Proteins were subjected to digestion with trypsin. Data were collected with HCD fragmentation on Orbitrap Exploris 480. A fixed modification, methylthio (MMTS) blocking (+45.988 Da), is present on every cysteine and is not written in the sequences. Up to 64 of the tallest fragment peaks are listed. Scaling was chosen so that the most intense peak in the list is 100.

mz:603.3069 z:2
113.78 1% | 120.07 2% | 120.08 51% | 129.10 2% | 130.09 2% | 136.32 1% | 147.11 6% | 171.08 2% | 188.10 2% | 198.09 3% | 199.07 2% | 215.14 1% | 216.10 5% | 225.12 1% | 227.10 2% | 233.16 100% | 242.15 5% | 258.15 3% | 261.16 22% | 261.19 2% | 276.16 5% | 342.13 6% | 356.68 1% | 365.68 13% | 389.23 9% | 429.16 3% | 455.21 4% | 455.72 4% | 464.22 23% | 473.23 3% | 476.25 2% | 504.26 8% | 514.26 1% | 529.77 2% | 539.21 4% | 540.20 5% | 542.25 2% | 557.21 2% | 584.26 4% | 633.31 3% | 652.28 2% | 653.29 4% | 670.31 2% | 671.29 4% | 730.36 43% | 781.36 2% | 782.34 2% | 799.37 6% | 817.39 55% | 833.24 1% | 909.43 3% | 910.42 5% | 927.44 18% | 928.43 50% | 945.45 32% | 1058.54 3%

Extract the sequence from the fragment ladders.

Neutral precursor mass: 1204.599 Da, from m/z 603.3069 at charge 2+.

Beginning at water plus a proton (19.018), read the y ions from the C-terminus:
y1 147.11: +128.09 = K
y2 276.16: +129.05 = E
y4 504.26: +228.10 = possibly D + L/I, or E + V, or M + P, or N + N (order not shown)
y5 633.31: +129.05 = E
y6 730.36: +97.05 = P
y7 817.39: +87.03 = S
y8 945.45: +128.06 = Q
y9 1058.54: +113.09 = L/I
Final y -> MH+: 147.07 = F

b series, reading in from the N-terminus, initial value a proton (1.007):
b2 261.16: +260.15 = possibly F + L/I (order not shown)
b4 476.25: +215.09 = possibly N + T, or Q + S (order not shown)

Combined: FLQSPE<228.10>EK. These steps give only the mass of each gap. Mass does not tell L from I, so L stands for either.

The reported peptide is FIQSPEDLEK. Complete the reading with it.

228.10: DL, 228.111 by calculation
The peptide's calculated mass is 1204.598 Da.

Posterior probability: 99%
Ions assigned:
120.08	F immonium
129.10	y1-H2O+
130.09	y1-NH3+
147.11	y1+
188.10	int(QS-CO)
198.09	int(QS-H2O)
216.10	int(QS)
227.10	int(PE)
233.16	a2+
242.15	int(IQ)
258.15	y2-H2O+
261.16	b2+
276.16	y2+
342.13	int(PED)
365.68	y6++
429.16	int(SPED)
455.21	int(PEDL)
464.22	y8-H2O++
473.23	y8++
476.25	b4+
504.26	y4+
529.77	y9++
633.31	y5+
730.36	y6+
817.39	y7+
927.44	y8-H2O+
928.43	y8-NH3+
945.45	y8+
1058.54	y9+